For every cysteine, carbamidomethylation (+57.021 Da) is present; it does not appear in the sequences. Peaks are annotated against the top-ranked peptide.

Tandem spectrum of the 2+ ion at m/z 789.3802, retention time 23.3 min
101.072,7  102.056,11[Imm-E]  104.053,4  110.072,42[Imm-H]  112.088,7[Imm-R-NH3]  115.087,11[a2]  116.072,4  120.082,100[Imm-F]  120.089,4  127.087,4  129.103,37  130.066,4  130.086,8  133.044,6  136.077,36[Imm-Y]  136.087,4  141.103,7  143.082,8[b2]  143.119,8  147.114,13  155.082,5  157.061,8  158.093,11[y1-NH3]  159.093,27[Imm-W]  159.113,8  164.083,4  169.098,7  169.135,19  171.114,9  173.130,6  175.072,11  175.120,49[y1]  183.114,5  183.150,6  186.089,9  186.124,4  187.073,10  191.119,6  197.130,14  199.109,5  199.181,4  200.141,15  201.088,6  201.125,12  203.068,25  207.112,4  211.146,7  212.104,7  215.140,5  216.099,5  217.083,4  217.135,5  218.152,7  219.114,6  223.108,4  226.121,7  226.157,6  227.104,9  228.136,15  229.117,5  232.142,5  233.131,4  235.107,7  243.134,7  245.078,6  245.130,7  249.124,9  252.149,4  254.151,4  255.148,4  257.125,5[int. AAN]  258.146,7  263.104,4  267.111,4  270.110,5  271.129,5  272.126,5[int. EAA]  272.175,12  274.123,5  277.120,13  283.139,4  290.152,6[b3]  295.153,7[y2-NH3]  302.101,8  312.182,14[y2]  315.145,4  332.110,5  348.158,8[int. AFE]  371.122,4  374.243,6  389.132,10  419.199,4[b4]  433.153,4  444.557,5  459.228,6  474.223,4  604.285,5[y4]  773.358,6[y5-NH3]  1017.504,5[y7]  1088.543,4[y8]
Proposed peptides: {"AAFEAANIWYEHR": 0.75, "SDEGIPVFDEDGVAK": 0.10}
The evidence is split between these peptides.
Neutral mass: 1576.746 Da

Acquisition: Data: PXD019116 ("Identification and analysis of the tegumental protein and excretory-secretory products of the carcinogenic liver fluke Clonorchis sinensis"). The study's record names Rattus norvegicus and Clonorchis sinensis. Sample details: time: adult stage. Digested with trypsin. Mass spectrometer used: LTQ Orbitrap Elite.